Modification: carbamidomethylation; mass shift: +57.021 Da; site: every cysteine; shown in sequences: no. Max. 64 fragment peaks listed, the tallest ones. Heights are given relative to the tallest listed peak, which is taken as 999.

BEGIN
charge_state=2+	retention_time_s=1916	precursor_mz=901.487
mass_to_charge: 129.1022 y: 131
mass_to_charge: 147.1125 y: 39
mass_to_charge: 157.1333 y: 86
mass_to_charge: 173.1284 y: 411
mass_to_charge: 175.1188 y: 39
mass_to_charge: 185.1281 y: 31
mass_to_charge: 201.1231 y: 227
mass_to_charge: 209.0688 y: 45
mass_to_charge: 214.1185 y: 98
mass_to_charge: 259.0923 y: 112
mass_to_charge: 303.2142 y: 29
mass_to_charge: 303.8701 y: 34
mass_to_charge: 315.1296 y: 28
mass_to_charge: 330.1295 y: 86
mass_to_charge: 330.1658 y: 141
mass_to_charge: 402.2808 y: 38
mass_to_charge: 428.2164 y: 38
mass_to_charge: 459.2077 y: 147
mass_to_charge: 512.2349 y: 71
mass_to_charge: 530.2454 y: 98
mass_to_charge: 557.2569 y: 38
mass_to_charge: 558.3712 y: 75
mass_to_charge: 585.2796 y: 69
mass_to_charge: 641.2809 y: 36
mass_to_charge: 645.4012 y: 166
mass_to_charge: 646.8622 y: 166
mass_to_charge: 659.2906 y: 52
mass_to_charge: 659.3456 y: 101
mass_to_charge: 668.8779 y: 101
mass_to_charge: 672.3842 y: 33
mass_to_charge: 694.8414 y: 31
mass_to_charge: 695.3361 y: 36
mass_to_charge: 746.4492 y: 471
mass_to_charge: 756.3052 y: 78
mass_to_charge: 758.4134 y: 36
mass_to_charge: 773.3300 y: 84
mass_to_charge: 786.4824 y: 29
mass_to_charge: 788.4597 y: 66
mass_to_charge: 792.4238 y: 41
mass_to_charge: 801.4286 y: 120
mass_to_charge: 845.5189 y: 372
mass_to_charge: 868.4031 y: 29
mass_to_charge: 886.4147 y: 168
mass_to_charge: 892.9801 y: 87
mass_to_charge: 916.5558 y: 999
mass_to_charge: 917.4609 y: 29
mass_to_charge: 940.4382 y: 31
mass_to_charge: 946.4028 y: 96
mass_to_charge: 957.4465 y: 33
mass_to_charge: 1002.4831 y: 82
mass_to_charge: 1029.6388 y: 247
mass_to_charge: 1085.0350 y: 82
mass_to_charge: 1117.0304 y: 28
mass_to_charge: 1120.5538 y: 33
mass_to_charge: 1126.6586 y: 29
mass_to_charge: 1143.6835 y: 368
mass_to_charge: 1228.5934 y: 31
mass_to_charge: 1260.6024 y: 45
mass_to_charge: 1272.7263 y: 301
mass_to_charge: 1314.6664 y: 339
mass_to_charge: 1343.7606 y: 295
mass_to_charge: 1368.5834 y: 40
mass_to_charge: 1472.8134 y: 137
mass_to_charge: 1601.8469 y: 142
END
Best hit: TVEEAENIAVTSGVVRK
Match confidence: confident
Lower-ranked matches: nothing close
Modifications: none | Elemental formula: C76H132N22O28 | Explained intensity: 78% | Source protein: Gamma-synuclein (SNCG, O76070) | Position in protein: 81-97 | Organism: Homo sapiens | Measured neutral mass: 1800.959 Da | Residues whose order the peaks leave open: T1-V2, G13-V14
Fragment matches: 147.1125 (y1), 303.2142 (y2), 402.2808 (y3), 558.3712 (y5), 645.4012 (y6), 746.4492 (y7), 845.5189 (y8), 916.5558 (y9), 1029.6388 (y10), 1143.6835 (y11), 1272.7263 (y12), 1343.7606 (y13), 672.3842 (y13++), 1472.8134 (y14), 1601.8469 (y15), 801.4286 (y15++), 201.1231 (b2), 330.1658 (b3), 459.2077 (b4), 530.2454 (b5), 659.2906 (b6), 773.3300 (b7), 886.4147 (b8), 957.4465 (b9), 129.1022 (y1-H2O), 1126.6586 (y11-NH3), 792.4238 (y15-H2O++), 512.2349 (b5-H2O), 641.2809 (b6-H2O), 756.3052 (b7-NH3), 868.4031 (b8-H2O), 173.1284 (a2), 892.9801 (parent-NH3++), 157.1333 (internal-IA-CO), 185.1281 (internal-IA), 259.0923 (internal-EE), 315.1296 (internal-AEN), 330.1295 (internal-EEA), 428.2164 (internal-AENI)

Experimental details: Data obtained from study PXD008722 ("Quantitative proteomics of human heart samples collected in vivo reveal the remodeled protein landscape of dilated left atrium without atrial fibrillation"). The sample under study is from Homo sapiens. The proteins underwent trypsin digestion. Fragmentation by HCD; spectra measured on Q Exactive.